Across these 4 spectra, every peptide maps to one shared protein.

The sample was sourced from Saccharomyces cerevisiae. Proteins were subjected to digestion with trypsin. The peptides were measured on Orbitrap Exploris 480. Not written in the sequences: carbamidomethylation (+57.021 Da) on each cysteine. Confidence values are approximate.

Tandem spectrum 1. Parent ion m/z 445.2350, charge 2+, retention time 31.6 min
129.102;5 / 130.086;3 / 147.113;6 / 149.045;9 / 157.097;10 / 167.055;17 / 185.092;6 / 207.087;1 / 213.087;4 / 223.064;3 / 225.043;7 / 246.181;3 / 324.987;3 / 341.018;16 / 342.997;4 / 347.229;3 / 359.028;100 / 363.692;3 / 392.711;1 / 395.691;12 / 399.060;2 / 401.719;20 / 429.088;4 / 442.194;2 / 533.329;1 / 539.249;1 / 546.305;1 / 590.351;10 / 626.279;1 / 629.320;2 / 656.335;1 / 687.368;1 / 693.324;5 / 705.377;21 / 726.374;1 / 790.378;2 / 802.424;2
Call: SPDGSVTVK (0.99)
Ion assignments:
129.102	y(1)-18
130.086	y(1)-17
147.113	y(1)
157.097	a(2)
185.092	b(2)
246.181	y(2)
347.229	y(3)
392.711	y(8)-18^2
401.719	y(8)^2
533.329	y(5)
590.351	y(6)
626.279	b(7)-18
687.368	y(7)-18
705.377	y(7)
802.424	y(8)

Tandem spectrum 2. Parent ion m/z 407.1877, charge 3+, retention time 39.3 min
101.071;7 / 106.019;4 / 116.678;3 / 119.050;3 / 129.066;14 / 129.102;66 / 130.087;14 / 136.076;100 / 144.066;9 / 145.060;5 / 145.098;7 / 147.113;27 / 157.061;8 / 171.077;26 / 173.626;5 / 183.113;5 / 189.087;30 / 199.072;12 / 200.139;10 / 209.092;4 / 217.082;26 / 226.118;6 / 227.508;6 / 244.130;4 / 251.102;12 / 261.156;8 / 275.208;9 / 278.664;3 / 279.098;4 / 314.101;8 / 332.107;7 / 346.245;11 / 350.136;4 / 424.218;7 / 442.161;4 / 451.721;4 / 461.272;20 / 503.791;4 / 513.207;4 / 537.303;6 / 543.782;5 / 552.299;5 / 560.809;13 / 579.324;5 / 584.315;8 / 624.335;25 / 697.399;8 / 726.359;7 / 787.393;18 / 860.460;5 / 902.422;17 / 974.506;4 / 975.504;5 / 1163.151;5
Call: TDTDYYDAKK (0.99)
Ion assignments:
129.102	y(1)-18
130.087	y(1)-17
136.076	immonium Y
147.113	y(1)
173.626	y(3)^2
189.087	a(2)
199.072	b(2)-18
200.139	int(AK)
217.082	b(2)
251.102	int(DY-28)
275.208	y(2)
279.098	int(DY)
332.107	int(DTD)
346.245	y(3)
350.136	int(YDA)
442.161	int(DYY)
451.721	y(7)^2
461.272	y(4)
624.335	y(5)
787.393	y(6)
902.422	y(7)

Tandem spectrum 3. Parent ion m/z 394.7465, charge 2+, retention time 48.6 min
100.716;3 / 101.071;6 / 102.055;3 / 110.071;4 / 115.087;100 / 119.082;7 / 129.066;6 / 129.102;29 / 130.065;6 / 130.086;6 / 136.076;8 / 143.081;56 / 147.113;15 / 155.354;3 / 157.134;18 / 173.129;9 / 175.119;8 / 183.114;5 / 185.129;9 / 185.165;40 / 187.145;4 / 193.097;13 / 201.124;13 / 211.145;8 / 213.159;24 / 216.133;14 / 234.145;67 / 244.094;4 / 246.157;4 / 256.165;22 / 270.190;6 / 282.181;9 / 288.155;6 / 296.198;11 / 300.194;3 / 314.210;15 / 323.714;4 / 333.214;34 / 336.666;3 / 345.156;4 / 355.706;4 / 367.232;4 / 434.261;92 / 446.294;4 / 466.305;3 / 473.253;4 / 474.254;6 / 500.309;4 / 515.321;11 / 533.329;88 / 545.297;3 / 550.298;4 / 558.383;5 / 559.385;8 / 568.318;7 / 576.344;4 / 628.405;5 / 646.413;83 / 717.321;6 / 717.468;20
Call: AALVTVSK (0.99)
Ion assignments:
115.087	a(2)
129.102	y(1)-18
130.086	y(1)-17
143.081	b(2)
147.113	y(1)
157.134	int(AL-28)
173.129	int(VT-28)
183.114	int(VT-18)
185.129	int(AL)
185.165	int(LV-28)
201.124	int(VT)
213.159	int(LV)
216.133	y(2)-18
234.145	y(2)
256.165	b(3)
282.181	int(VTV-18)
288.155	int(TVS)
296.198	int(LVT-18)
300.194	int(VTV)
314.210	int(LVT)
323.714	y(6)^2
333.214	y(3)
434.261	y(4)
515.321	y(5)-18
533.329	y(5)
628.405	y(6)-18
646.413	y(6)

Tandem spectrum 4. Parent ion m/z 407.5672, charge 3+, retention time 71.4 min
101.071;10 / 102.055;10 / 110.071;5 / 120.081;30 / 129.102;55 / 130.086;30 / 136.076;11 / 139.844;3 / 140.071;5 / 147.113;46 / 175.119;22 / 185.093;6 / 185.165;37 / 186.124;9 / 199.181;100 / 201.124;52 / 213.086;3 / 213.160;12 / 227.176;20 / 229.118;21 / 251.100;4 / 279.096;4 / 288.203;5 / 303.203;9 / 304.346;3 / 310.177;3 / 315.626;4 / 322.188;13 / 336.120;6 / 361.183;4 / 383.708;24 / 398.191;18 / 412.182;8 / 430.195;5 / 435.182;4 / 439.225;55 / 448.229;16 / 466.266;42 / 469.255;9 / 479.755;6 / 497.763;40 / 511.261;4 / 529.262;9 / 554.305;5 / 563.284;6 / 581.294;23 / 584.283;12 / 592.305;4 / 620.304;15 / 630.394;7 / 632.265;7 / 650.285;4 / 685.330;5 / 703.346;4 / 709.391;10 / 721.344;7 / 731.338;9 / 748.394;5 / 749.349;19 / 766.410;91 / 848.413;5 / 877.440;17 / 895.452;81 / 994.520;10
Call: LIVEGKDYGVK (0.99)
Ion assignments:
102.055	immonium E
129.102	y(1)-18
130.086	y(1)-17
136.076	immonium Y
147.113	y(1)
185.165	int(IV-28)
186.124	int(GK)
199.181	a(2)
201.124	int(VE-28)
213.160	int(IV)
227.176	b(2)
229.118	int(VE)
251.100	int(DY-28)
279.096	int(DY)
303.203	y(3)
336.120	int(DYG)
383.708	y(7)^2
430.195	int(EGKD)
439.225	y(8)-18^2
448.229	y(8)^2
466.266	y(4)
497.763	y(9)^2
554.305	y(10)^2
563.284	y(5)-18
581.294	y(5)
709.391	y(6)
748.394	y(7)-18
766.410	y(7)
877.440	y(8)-18
895.452	y(8)
994.520	y(9)

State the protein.
Acyl-coenzyme A oxidase (POX1, P13711).

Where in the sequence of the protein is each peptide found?
TDTDYYDAKK (63-72), LIVEGKDYGVK (243-253), SPDGSVTVK (312-320), AALVTVSK (425-432).

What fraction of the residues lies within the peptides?
38 of its 748 residues (5%).